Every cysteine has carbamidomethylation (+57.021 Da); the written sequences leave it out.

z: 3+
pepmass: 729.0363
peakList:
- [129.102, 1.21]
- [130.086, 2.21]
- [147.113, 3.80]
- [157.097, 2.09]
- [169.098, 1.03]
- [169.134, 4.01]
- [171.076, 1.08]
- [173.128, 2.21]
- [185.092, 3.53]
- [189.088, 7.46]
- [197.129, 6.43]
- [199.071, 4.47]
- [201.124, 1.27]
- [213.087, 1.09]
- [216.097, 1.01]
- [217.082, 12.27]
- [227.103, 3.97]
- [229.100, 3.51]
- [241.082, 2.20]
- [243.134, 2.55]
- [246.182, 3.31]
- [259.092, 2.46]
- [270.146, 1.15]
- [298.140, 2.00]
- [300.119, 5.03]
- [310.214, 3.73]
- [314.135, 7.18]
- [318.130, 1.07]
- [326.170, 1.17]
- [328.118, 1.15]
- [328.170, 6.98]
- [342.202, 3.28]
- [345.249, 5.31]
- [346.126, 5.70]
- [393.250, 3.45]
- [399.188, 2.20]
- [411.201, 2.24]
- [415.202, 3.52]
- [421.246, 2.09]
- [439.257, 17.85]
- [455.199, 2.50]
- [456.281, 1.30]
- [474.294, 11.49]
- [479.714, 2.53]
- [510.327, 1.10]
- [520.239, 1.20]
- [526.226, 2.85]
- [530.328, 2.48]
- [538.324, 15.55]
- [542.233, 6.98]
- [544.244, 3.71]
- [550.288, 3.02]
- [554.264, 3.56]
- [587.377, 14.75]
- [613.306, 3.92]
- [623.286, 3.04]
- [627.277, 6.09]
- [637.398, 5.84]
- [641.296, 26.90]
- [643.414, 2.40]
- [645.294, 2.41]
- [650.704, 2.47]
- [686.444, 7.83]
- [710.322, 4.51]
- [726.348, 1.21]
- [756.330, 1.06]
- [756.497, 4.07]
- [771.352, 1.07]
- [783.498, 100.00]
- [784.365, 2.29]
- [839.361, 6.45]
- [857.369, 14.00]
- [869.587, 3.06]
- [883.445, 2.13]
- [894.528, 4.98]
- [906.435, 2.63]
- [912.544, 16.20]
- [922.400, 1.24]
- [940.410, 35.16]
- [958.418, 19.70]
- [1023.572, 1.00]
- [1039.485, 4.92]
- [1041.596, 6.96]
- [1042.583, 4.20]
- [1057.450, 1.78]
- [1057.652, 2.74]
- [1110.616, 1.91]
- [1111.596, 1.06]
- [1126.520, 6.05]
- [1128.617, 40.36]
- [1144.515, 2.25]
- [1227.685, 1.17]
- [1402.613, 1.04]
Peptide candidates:
1. SPEPMVSETVSEEPVIEVVK (prob. 0.99)
Mods: none
Calculated mass: 2184.0872 Da
Mass error: -0.0 ppm
Cleavages seen: 16 of 19
Observed mass: 2184.087 Da
Annotated peaks: {"129.102": "y1-18", "130.086": "y1-17", "147.113": "y1", "157.097": "a2", "169.134": "internal PV-28", "173.128": "y3^2+", "185.092": "b2", "189.088": "internal SE-28", "197.129": "internal PV", "199.071": "internal SE-18", "201.124": "internal TV", "217.082": "internal SE", "227.103": "internal PE", "229.100": "internal PM", "241.082": "internal EE-18", "243.134": "internal IE", "246.182": "y2", "259.092": "internal EE", "300.119": "internal SET-18", "310.214": "internal PVI", "314.135": "b3", "318.130": "internal SET", "326.170": "internal EPV", "328.170": "internal PMV", "342.202": "internal VIE", "345.249": "y3", "346.126": "internal SEE", "415.202": "internal PMVS", "439.257": "internal EPVI", "455.199": "internal PEPM", "456.281": "y4-18", "474.294": "y4", "538.324": "internal PVIEV", "542.233": "b5", "544.244": "internal PMVSE", "554.264": "internal PEPMV", "587.377": "y5", "613.306": "a6", "623.286": "b6-18", "641.296": "b6", "645.294": "internal PMVSET", "686.444": "y6", "710.322": "b7-18", "783.498": "y7", "839.361": "b8-18", "857.369": "b8", "894.528": "y8-18", "912.544": "y8", "940.410": "b9-18", "958.418": "b9", "1023.572": "y9-18", "1039.485": "b10-18", "1041.596": "y9", "1110.616": "y10-18", "1111.596": "y10-17", "1126.520": "b11-18", "1128.617": "y10", "1144.515": "b11", "1227.685": "y11", "1402.613": "b13"}

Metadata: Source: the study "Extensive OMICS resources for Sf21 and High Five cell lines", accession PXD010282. The study covers Spodoptera frugiperda and Trichoplusia ni. The sample: strain: High Five; material: cells; extract: tryptic peptides, high pH reversed-phase prefractionated; method: MaxQuant Andromeda peak list, HCD FTMS. The sample was digested using trypsin. Charge deconvolution was applied to those fragments whose charge was readable.